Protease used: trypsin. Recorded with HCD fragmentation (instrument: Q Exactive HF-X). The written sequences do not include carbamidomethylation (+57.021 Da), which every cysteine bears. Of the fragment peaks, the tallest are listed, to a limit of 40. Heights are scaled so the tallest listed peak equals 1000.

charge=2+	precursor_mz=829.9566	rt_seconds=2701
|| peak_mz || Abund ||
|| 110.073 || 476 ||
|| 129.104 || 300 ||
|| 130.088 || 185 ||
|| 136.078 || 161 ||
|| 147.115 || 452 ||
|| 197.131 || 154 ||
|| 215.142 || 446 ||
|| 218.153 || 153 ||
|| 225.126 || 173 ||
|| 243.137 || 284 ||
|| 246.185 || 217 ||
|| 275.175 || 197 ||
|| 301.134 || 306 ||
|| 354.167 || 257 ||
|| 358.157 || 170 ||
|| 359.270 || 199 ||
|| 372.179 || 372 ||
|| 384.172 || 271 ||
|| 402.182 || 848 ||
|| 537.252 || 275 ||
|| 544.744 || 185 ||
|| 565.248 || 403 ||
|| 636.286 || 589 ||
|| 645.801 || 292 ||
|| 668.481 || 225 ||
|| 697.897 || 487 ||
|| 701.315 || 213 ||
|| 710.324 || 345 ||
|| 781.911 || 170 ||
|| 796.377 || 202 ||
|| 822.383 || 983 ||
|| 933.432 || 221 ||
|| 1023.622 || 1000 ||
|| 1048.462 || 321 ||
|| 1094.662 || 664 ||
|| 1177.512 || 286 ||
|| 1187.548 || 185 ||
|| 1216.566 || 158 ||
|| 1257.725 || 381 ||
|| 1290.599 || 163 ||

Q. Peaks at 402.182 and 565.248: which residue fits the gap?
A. Spacing 163.066 -> tyrosine (Y), residue mass 163.063.

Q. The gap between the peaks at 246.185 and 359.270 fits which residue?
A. A residue mass of 113.084, that of leucine or isoleucine (L/I), matches the observed gap of 113.085.

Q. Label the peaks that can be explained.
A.
147.115  y1 +K
246.185  y2 +V
359.270  y3 +L
668.481  y6 +PVI
1023.622  y9 +PEE
1094.662  y10 +A
1257.725  y11 +Y
697.897  y12++ +H
402.182  b3 +YTH
565.248  b4 +Y
636.286  b5 +A
544.744  b9++
1187.548  b10 +V
129.104  y1-H2O
130.088  y1-NH3
384.172  b3-H2O
537.252  a4
197.131  internal-PV
301.134  internal-HY
110.073  Imm-H
136.078  Imm-Y

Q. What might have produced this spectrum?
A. YTHYAPEEPVILVK [99%]

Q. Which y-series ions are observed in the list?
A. y1, y2, y3, y6, y9, y10, y11 and y12.